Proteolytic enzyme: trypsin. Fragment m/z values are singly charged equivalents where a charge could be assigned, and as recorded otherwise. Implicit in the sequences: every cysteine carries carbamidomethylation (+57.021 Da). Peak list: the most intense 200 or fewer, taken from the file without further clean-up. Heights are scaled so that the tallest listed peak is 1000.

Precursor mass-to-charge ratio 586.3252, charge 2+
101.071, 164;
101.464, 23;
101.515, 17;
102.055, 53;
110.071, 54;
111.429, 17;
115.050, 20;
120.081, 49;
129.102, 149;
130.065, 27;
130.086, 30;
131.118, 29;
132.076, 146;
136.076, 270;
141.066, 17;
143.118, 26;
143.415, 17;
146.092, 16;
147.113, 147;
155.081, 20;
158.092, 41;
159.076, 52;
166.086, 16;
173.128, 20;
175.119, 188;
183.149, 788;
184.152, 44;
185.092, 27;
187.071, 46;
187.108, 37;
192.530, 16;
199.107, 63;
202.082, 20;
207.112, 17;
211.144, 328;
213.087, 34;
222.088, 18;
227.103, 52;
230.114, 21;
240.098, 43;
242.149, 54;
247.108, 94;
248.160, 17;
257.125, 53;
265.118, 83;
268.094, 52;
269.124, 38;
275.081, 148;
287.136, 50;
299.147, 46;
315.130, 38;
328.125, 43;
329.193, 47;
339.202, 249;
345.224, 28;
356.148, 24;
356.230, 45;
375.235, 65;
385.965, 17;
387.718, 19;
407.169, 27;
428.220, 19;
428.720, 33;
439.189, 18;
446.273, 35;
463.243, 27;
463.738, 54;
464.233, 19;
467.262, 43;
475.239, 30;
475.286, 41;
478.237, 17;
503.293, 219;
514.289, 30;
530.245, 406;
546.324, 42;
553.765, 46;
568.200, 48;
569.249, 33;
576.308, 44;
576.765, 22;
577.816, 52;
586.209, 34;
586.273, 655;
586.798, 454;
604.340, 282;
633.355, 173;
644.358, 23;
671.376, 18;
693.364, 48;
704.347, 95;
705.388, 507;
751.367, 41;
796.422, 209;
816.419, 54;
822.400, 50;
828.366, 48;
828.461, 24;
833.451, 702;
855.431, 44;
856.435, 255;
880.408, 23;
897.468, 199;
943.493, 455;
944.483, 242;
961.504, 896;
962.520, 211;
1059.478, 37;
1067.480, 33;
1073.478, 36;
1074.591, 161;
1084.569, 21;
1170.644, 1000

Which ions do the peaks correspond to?
y1 at 175.119 | y3 at 375.235 | y4 at 446.273 | y5 at 503.293 | y6 at 604.340 | y7 at 705.388 | y8 at 833.451 | y9 at 961.504 | y10 at 1074.591 | b2 at 211.144 | b3 at 339.202 | b4 at 467.262 | y1-NH3 at 158.092 | y8-NH3 at 816.419 | y9-H2O at 943.493 | y9-NH3 at 944.483 | a2 at 183.149 | precursor-NH3^2 at 577.816 | internal TG-H2O at 141.066 | internal TG at 159.076 | internal QT at 230.114 | internal IQ at 242.149 | internal QQ at 257.125 | imm Q at 101.071 | a2 M+1 at 184.152

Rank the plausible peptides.
PIQQTTGASIR, confident, 99%

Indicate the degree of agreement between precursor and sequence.
By calculation the m/z is 586.3251, which means an error of +0.1 ppm.

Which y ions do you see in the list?
y1, y3, y4, y5, y6, y7, y8, y9 and y10.

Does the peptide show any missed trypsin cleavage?
Zero missed sites.